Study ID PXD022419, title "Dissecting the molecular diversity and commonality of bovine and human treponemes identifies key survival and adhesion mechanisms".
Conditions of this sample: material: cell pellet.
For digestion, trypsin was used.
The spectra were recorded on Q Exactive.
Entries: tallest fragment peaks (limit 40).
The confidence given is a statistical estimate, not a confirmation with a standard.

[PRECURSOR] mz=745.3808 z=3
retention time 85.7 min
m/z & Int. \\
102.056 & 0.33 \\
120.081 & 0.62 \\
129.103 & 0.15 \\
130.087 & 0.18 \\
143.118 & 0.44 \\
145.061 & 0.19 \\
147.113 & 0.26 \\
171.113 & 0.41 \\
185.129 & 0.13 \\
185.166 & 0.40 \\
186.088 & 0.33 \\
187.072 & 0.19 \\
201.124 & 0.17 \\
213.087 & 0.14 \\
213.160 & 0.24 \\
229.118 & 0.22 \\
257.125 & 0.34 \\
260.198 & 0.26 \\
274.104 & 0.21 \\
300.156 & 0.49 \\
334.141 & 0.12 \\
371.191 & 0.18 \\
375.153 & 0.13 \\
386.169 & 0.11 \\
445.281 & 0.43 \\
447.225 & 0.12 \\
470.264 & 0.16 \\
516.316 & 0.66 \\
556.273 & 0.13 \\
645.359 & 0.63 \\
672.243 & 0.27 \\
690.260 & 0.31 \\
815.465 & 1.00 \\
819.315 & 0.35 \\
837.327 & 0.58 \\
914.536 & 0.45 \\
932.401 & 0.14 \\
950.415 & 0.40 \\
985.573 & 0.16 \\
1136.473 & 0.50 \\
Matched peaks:
y1 147.113
y2 260.198
y4 445.281
y5 516.316
y6 645.359
y8 815.465
y9 914.536
y10 985.573
b2 145.061
b3 274.104
b4 375.153
b7 690.260
b8 837.327
b9 950.415
b11 1136.473
y1-H2O 129.103
y1-NH3 130.087
b8-H2O 819.315
b9-H2O 932.401
AV-CO internal 143.118
AV internal 171.113
IA internal 185.129
GQ internal 186.088
GE internal 187.072
DL-CO internal 201.124
DL internal 229.118
AGQ internal 257.125
IAD internal 300.156
DAF internal 334.141
ADLA internal 371.191
EAGQ internal 386.169
DAFI internal 447.225
imm E 102.056
imm F 120.081
Rank 1: SGETEDAFIADLAVAVEAGQIK - near certain, 99%
PTMs: none | Calculated monoisotopic mass: 2233.1114 Da | Mass error: +4.1 ppm | Explained intensity: 89% | Cleavages seen: 15 of 21 | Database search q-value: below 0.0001